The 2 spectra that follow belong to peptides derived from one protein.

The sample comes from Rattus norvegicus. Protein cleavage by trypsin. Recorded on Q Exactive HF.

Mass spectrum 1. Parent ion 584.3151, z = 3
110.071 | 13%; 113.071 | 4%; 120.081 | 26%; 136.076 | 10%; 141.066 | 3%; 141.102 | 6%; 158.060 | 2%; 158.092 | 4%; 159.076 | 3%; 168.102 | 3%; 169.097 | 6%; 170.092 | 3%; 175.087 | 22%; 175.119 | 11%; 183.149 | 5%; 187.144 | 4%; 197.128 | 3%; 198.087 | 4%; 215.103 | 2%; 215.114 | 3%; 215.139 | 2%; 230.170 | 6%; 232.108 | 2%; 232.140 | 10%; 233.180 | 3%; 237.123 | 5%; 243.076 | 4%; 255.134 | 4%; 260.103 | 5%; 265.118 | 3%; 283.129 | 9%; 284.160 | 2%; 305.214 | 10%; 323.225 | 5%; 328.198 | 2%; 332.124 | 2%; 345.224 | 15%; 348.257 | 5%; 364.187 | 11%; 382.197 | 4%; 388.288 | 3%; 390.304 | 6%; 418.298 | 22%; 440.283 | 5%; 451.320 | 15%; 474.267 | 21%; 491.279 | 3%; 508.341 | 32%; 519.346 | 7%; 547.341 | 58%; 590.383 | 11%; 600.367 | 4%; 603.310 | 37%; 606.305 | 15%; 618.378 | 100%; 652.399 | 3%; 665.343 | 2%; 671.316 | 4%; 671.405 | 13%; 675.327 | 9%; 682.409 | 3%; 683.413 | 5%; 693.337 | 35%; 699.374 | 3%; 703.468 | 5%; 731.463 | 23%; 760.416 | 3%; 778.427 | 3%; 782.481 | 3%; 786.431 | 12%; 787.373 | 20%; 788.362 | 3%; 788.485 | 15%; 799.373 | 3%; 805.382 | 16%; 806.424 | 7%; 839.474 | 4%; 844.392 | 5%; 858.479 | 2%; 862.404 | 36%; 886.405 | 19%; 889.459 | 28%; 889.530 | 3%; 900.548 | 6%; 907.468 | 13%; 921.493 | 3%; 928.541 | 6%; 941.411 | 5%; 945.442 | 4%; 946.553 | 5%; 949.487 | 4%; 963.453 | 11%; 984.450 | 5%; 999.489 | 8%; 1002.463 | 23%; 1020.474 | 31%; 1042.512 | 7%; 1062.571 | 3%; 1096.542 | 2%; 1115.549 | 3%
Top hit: [TMTpro]-LEALGTGW[Oxidation]EELGR
Conf.: highly likely
Fragment assignments: 175.119 y1+ +R | 232.140 y2+ +G | 345.224 y3+ +L | 474.267 y4+ +E | 603.310 y5+ +E | 805.382 y6+ +W[Oxidation] | 862.404 y7+ +G | 963.453 y8+ +T | 1020.474 y9+ +G | 418.298 b1+ +[TMTpro]-L | 547.341 b2+ +E | 618.378 b3+ +A | 731.463 b4+ +L | 788.485 b5+ +G | 889.530 b6+ +T | 946.553 b7+ +G | 158.092 y1-NH3+ | 215.114 y2-NH3+ | 328.198 y3-NH3+ | 787.373 y6-H2O+ | 788.362 y6-NH3+ | 844.392 y7-H2O+ | 945.442 y8-H2O+ | 1002.463 y9-H2O+ | 1115.549 y10-H2O+ | 600.367 b3-H2O+ | 928.541 b7-H2O+ | 390.304 a1+ | 519.346 a2+ | 590.383 a3+ | 703.468 a4+ | 141.066 GT-H2O internal | 159.076 GT internal | 232.108 GW[Oxidation]-CO internal | 260.103 GW[Oxidation] internal | 332.124 W[Oxidation]E internal | 305.214 cleaved tag

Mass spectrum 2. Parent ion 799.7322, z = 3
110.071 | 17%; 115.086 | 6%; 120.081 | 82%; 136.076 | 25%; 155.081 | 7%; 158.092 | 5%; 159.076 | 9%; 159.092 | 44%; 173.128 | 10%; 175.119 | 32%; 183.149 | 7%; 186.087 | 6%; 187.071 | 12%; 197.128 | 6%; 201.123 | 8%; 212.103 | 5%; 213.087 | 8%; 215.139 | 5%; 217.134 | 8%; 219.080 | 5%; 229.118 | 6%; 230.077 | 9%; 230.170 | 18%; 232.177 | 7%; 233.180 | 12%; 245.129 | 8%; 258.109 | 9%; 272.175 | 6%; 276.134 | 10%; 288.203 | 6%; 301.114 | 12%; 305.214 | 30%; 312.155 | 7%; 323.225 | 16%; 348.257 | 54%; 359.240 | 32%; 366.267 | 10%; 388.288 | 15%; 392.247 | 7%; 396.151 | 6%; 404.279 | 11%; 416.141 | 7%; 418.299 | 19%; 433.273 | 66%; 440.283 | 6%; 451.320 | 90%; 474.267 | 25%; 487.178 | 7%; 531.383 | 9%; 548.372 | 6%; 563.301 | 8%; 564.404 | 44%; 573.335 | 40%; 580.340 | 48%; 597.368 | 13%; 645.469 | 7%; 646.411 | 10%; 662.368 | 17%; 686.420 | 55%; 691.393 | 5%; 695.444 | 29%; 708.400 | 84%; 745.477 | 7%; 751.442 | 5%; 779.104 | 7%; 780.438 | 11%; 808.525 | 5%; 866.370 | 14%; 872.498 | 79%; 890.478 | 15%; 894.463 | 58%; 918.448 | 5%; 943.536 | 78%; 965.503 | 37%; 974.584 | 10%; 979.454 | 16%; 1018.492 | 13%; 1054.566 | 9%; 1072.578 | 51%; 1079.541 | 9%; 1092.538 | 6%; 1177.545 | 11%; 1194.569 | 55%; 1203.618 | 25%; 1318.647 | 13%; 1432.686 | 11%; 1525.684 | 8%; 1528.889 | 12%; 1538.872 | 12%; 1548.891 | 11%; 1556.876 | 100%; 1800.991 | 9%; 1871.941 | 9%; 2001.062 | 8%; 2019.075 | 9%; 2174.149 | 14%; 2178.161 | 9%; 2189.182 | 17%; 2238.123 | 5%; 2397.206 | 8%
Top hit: [TMTpro]-QFQADANDMEAWLVDALR
Conf.: almost certain
Fragment assignments: 175.119 y1+ +R | 288.203 y2+ +L | 359.240 y3+ +A | 474.267 y4+ +D | 573.335 y5+ +V | 686.420 y6+ +L | 872.498 y7+ +W | 943.536 y8+ +A | 1072.578 y9+ +E | 1203.618 y10+ +M | 1318.647 y11+ +D | 1432.686 y12+ +N | 433.273 b1+ +[TMTpro]-Q | 580.340 b2+ +F | 708.400 b3+ +Q | 894.463 b5+ +AD | 965.503 b6+ +A | 1079.541 b7+ +N | 1194.569 b8+ +D | 1525.684 b11+ +MEA | 158.092 y1-NH3+ | 1054.566 y9-H2O+ | 1177.545 b8-NH3+ | 159.076 AD-CO internal | 186.087 AN internal | 187.071 AD internal | 230.077 ND internal | 258.109 ADA internal | 276.134 FQ internal | 301.114 DAN internal | 416.141 DAND internal | 120.081 immonium F | 159.092 immonium W | 305.214 cleaved tag

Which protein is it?
Spectrin beta chain, non-erythrocytic 2 (Sptbn2, Q9QWN8).